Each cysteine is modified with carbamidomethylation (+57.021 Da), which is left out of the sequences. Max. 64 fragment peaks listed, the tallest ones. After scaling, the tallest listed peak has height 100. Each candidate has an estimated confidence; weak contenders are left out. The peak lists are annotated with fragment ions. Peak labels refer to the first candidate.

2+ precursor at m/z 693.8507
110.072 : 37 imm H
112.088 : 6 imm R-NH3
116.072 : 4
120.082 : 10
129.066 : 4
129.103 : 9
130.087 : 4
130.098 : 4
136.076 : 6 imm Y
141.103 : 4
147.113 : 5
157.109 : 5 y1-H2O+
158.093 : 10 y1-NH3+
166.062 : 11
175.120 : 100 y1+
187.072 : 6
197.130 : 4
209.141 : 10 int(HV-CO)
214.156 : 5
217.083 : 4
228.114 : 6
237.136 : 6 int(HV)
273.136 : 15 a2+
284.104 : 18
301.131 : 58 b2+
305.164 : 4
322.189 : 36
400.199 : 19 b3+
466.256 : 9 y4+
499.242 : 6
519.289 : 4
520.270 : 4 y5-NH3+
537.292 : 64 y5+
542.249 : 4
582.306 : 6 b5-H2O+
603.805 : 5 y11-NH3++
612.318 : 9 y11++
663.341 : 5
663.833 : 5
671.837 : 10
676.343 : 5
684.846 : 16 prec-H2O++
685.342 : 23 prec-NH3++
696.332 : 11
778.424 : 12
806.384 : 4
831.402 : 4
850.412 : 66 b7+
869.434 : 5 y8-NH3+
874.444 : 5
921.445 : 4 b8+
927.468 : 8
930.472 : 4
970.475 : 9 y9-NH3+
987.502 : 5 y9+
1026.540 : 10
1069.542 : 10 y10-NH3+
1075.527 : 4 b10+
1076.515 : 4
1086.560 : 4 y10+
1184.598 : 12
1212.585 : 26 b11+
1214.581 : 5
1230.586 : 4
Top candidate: YHVTVIDAPGHR with a sodium ion in place of a proton (+21.982 Da) (unlocalised)
Estimated confidence: 90%
Organism: Candida albicans | Measured neutral mass: 1385.687 Da

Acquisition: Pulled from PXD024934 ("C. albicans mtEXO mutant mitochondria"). The sample was sourced from Candida albicans. The sample: material: isolated mitochondria; extract: FASP trypsin digest. Digestion protease: trypsin. Run on LTQ Orbitrap Elite, fragmented with HCD.